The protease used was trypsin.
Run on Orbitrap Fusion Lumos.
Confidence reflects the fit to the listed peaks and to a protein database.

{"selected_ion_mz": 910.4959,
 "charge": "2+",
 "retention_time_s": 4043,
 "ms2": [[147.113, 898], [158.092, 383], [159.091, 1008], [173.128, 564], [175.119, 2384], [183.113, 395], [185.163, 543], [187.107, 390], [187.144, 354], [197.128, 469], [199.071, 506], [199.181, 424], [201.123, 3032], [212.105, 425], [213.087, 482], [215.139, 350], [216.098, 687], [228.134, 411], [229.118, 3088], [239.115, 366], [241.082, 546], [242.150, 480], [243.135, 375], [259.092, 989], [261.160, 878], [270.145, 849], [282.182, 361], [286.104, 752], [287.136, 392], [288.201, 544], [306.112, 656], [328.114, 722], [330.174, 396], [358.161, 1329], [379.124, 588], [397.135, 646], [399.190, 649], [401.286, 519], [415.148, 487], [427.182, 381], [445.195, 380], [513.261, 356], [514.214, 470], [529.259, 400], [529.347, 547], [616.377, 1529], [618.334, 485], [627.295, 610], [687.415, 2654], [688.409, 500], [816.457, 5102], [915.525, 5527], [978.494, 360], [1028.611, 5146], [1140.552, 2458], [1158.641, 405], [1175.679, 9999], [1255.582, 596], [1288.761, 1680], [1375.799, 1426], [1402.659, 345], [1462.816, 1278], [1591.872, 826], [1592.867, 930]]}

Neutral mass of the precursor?
It comes to 1818.977 Da, via (m/z − 1.00728) × 2.

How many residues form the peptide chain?
Length: 16 residues.

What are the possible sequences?
VEESSIFLVEASQILR, 0.99

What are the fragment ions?
158.092 y1-17
175.119 y1
201.123 a2
216.098 int(SQ)
229.118 b2
241.082 int(EE-18)
242.150 int(QI)
259.092 int(EE)
261.160 int(IF)
287.136 int(ASQ)
288.201 y2
358.161 b3
401.286 y3
427.182 b4-18
445.195 b4
514.214 b5-18
529.347 y4
616.377 y5
627.295 b6-18
687.415 y6
816.457 y7
915.525 y8
1028.611 y9
1175.679 y10
1288.761 y11
1375.799 y12
1462.816 y13
1591.872 y14
1592.867 y14 13C

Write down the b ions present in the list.
b2, b3 and b4.

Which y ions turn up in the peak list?
y1, y2, y3, y4, y5, y6, y7, y8, y9, y10, y11, y12, y13 and y14.